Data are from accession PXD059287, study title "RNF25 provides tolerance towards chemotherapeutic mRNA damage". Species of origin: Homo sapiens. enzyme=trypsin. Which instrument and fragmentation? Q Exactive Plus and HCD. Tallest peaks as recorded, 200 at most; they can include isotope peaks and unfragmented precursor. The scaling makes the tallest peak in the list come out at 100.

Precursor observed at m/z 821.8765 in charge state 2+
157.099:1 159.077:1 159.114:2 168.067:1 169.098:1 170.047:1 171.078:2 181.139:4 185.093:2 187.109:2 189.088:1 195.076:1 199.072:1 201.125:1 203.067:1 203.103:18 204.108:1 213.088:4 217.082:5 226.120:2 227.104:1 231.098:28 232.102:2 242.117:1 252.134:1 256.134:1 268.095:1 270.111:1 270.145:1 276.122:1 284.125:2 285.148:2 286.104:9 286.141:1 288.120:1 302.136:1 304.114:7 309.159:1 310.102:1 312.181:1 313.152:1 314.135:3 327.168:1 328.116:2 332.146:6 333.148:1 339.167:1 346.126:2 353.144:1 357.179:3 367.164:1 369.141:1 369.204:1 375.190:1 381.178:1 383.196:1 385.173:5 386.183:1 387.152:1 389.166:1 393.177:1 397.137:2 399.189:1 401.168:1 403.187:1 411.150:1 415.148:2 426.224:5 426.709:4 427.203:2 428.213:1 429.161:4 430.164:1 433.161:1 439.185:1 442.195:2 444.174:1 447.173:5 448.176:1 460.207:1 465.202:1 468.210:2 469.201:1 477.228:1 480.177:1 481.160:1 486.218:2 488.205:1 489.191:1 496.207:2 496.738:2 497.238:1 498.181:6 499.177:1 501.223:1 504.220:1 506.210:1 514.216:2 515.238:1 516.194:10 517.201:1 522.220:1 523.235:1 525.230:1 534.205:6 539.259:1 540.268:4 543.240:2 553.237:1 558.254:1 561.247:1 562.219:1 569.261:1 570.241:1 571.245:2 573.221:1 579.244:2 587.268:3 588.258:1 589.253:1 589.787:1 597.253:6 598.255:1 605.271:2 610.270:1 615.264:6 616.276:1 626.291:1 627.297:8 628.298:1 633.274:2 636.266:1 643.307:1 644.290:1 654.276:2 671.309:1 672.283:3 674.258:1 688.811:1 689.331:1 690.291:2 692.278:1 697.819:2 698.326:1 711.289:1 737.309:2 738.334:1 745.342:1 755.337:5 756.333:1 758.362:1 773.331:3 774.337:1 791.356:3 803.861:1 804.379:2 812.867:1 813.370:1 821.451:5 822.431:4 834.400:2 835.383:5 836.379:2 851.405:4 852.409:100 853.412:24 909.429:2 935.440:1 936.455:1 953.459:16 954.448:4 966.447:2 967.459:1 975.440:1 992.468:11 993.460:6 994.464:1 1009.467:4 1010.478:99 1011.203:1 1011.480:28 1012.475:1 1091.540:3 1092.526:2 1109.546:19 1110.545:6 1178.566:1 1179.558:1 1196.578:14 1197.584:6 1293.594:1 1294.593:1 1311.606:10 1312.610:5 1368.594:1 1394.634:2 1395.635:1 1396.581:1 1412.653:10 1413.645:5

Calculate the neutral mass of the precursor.
It is 1641.738 Da, since (m/z − 1.00728) × 2 gives that value.

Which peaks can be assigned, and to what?
mz,ion
157.099,internal-VG
159.077,internal-GT
159.114,internal-SV-CO
169.098,internal-SV-H2O
181.139,y(1)
187.109,internal-SV
189.088,internal-TD-CO
199.072,internal-TD-H2O
203.067,internal-DS
203.103,a(2)
204.108,a(2) 13C
213.088,b(2)-H2O
217.082,internal-TD
226.120,internal-PQ
231.098,b(2)
232.102,b(2) 13C
284.125,internal-DSV-H2O
286.104,internal-TDS-H2O
302.136,internal-DSV
304.114,internal-TDS
309.159,internal-TPQ-H2O
312.181,y(2)
313.152,internal-PQS
314.135,b(3)-H2O
327.168,internal-TPQ
328.116,internal-ETD-H2O
332.146,b(3)
333.148,b(3) 13C
346.126,internal-ETD
369.204,y(3)
426.224,y(4)
426.709,y(8)²⁺
429.161,b(4)-H2O
430.164,b(4)-H2O 13C
447.173,b(4)
448.176,b(4) 13C
477.228,y(9)²⁺
496.738,y(10)-H2O²⁺
497.238,y(10)-H2O²⁺ 13C
506.210,a(5)
516.194,b(5)-H2O
517.201,b(5)-H2O 13C
523.235,y(5)-NH3
534.205,b(5)
540.268,y(5)
589.787,y(12)-H2O²⁺
610.270,y(6)-NH3
615.264,b(6)-H2O
627.297,y(6)
628.298,y(6) 13C
633.274,b(6)
672.283,b(7)-H2O
690.291,b(7)
697.819,y(14)-H2O²⁺
698.326,y(14)-H2O²⁺ 13C
738.334,y(7)-NH3
773.331,b(8)-H2O
774.337,b(8)-H2O 13C
812.867,precursor-H2O²⁺
813.370,precursor-NH3²⁺
834.400,y(8)-H2O
835.383,y(8)-NH3
836.379,y(8)-NH3 13C
852.409,y(8)
853.412,y(8) 13C
935.440,y(9)-H2O
953.459,y(9)
992.468,y(10)-H2O
1010.478,y(10)
1011.480,y(10) 13C
1012.475,y(10) 13C2
1091.540,y(11)-H2O
1092.526,y(11)-NH3
1109.546,y(11)
1110.545,y(11) 13C
1178.566,y(12)-H2O
1196.578,y(12)
1197.584,y(12) 13C
1293.594,y(13)-H2O
1294.593,y(13)-H2O 13C
1311.606,y(13)
1312.610,y(13) 13C
1394.634,y(14)-H2O
1395.635,y(14)-H2O 13C
1412.653,y(14)
1413.645,y(14) 13C

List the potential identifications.
TETDSVGTPQSNGGMR[+6.0201]
Certainty: very high, 99%

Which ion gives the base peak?
m/z 852.409 represents y(8), namely the last 8 residues (PQSNGGMR), charge 1+.

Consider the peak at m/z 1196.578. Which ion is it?
That's y(12) at m/z 1196.578, in other words the last 12 residues (SVGTPQSNGGMR), charge 1+.

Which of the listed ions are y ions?
y1, y2, y3, y4, y5, y6, y8, y9, y10, y11, y12, y13 and y14.